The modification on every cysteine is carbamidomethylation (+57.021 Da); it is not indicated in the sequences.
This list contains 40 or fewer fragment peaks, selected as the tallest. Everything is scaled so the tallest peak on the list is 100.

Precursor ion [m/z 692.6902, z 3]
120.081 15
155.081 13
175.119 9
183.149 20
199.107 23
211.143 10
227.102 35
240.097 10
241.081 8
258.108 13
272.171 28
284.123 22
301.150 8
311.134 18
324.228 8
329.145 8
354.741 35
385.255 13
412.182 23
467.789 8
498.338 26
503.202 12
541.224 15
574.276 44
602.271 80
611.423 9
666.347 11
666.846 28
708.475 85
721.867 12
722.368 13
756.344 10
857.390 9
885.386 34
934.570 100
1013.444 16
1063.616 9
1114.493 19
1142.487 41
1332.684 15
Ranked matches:
* RGECVPGEQEPEPILIPR	almost certain
PTMs: only the fixed ones; Molecular formula: C89H146N26O29S; Theoretical neutral mass: 2075.0470 Da; Precursor error: +0.9 ppm; Explained intensity: 85%; From protein: Protein AMBP (AMBP, P02760); Protein's organism: Homo sapiens; Observed mass: 2075.049 Da; Order taken from the database: R1-C4, P6-G7, P11-E12
Fragment ions:
* 155.08 = int PG
* 175.12 = y1
* 183.15 = int PI-CO
* 199.11 = int EP-CO
* 211.14 = int PI
* 227.10 = int EP
* 240.10 = int EQ-H2O
* 258.11 = int EQ
* 272.17 = y2
* 284.12 = int PGE
* 324.23 = int PIL
* 354.74 = y6 2+
* 385.26 = y3
* 412.18 = int PGEQ
* 467.79 = y8 2+
* 498.34 = y4
* 503.20 = b4
* 541.22 = int PGEQE
* 574.28 = a5
* 602.27 = b5
* 611.42 = y5
* 708.48 = y6
* 756.34 = b7
* 857.39 = a8
* 885.39 = b8
* 934.57 = y8
* 1013.44 = b9
* 1063.62 = y9
* 1114.49 = a10
* 1142.49 = b10

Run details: Species: Homo sapiens. The study characterises the normal human urinary proteome and endogenous peptidome as a reference for biomarker discovery. Urine from six healthy individuals was separated by ultrafiltration into a protein fraction and an endogenous peptide fraction, which were each fractionated and analysed by LC-MS/MS in duplicate injections. The fragments were produced by HCD.